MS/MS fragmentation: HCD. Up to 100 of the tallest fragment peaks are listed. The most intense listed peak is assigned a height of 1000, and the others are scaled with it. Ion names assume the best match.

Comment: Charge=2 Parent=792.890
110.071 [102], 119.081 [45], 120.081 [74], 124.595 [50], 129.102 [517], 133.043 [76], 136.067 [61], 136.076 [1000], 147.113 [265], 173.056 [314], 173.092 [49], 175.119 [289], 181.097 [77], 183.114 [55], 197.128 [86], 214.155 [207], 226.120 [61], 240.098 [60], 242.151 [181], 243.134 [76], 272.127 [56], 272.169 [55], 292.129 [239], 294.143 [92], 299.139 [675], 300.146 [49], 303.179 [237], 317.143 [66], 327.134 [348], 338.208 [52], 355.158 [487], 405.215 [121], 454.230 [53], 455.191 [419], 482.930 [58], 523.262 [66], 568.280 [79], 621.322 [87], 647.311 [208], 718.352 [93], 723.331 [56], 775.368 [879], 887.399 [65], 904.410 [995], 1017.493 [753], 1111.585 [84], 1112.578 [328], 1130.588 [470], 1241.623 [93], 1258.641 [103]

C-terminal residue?
R, that is, arginine.

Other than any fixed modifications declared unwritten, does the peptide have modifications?
Nope.

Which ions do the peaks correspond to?
136.076: imm. Y, 175.119: y1, 214.155: int. QL-CO, 242.151: int. QL, 243.134: int. LE, 292.129: int. YQ, 299.139: a2, 303.179: y2, 327.134: b2, 405.215: int. YQL, 455.191: b3, 568.280: b4, 647.311: y5, 718.352: y6, 775.368: y7, 904.410: y8, 1017.493: y9, 1112.578: y10-H2O, 1130.588: y10, 1241.623: y11-NH3, 1258.641: y11

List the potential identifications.
YYQLLEGASQEQR
How sure: confident
Alternatives: none in contention

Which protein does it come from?
Unconventional myosin-If (MYO1F, O00160), residues 210 to 222.

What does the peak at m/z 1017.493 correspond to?
Identity of m/z 1017.493: y9 - the last 9 residues (LEGASQEQR), charge 1+.

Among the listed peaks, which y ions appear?
y1, y2, y5, y6, y7, y8, y9, y10 and y11.

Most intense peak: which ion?
The ion at m/z 136.076 is imm. Y, corresponding to the immonium ion of tyrosine.